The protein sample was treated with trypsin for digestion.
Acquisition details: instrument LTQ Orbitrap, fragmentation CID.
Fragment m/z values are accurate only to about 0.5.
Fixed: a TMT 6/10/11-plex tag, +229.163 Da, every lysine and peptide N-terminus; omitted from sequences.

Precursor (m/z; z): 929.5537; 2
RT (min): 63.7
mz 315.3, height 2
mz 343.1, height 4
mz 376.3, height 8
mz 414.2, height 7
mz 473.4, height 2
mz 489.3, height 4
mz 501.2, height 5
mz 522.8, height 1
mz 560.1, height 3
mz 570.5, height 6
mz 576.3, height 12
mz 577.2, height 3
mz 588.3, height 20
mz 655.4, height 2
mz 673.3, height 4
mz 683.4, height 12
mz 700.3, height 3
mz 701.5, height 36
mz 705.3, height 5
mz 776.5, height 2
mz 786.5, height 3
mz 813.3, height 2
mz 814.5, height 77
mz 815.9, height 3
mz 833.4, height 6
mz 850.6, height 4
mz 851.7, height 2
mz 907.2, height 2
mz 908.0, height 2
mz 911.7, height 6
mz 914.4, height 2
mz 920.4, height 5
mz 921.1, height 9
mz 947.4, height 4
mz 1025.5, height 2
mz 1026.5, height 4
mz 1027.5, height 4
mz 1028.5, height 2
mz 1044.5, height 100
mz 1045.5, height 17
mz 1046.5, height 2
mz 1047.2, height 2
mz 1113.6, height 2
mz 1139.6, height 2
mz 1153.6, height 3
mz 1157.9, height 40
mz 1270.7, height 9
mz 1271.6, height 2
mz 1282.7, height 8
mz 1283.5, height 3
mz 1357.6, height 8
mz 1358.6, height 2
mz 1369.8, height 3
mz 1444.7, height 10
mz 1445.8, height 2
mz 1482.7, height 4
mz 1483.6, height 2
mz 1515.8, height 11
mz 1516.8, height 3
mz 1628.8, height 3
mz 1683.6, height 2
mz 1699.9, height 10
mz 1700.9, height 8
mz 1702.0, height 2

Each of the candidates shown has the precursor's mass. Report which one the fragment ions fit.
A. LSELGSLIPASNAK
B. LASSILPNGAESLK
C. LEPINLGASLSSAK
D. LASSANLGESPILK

LASSILPNGAESLK, labeled B.

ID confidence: 99%
Interpreted peaks:
343.1 b1
376.3 y1
414.2 b2
489.3 y2
501.2 b3
560.1 a4
576.3 y3
577.2 y3 M+1
588.3 b4
673.3 a5
683.4 b5-H2O
701.5 b5
705.3 y4
786.5 a6
814.5 b6
833.4 y6
911.7 b7
920.4 parent-H2O++
947.4 y7
1025.5 b8
1026.5 y8-H2O
1027.5 y8-NH3
1028.5 y8-NH3 M+1
1044.5 y8
1045.5 y8 M+1
1139.6 y9-H2O
1153.6 b10
1157.9 y9
1270.7 y10
1271.6 y10 M+1
1282.7 b11
1283.5 b11 M+1
1357.6 y11
1358.6 y11 M+1
1369.8 b12
1444.7 y12
1445.8 y12 M+1
1482.7 b13
1483.6 b13 M+1
1515.8 y13
1516.8 y13 M+1